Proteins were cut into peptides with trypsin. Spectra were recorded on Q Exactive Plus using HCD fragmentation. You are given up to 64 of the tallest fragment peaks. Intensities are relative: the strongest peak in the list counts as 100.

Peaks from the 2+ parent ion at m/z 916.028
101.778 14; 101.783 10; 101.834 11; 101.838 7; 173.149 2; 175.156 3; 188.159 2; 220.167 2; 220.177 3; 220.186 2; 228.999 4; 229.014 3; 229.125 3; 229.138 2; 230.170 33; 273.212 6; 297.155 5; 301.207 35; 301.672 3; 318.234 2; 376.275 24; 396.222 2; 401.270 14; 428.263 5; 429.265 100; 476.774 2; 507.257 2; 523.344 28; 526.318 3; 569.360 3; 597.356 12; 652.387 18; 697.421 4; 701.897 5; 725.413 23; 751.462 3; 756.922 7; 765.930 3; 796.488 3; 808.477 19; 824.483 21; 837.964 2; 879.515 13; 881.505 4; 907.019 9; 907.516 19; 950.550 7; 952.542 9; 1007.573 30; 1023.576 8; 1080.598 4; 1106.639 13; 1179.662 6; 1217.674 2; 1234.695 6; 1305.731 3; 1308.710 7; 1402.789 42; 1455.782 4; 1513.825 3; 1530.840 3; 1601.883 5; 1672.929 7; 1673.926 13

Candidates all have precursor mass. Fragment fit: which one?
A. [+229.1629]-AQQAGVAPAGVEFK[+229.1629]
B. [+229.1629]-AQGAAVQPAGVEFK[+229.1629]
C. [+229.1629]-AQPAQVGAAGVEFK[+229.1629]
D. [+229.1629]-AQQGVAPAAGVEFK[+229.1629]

Answer C: [+229.1629]-AQPAQVGAAGVEFK[+229.1629].

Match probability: 99%
Matched peaks: 230.170 (intact tag), 273.212 (a1), 297.155 (QPA internal), 301.207 (b1), 376.275 (y1), 396.222 (PAQV internal), 401.270 (a2), 429.265 (b2), 523.344 (y2), 526.318 (b3), 569.360 (a4), 597.356 (b4), 652.387 (y3), 697.421 (a5), 701.897 (y12 2+), 725.413 (b5), 751.462 (y4), 756.922 (y13-H2O 2+), 765.930 (y13 2+), 796.488 (a6), 808.477 (y5), 824.483 (b6), 879.515 (y6), 881.505 (b7), 907.019 (prec-H2O 2+), 907.516 (prec-NH3 2+), 950.550 (y7), 952.542 (b8), 1007.573 (y8), 1023.576 (b9), 1080.598 (b10), 1106.639 (y9), 1179.662 (b11), 1217.674 (y10-NH3), 1234.695 (y10), 1305.731 (y11), 1308.710 (b12), 1402.789 (y12), 1455.782 (b13), 1513.825 (y13-NH3), 1530.840 (y13)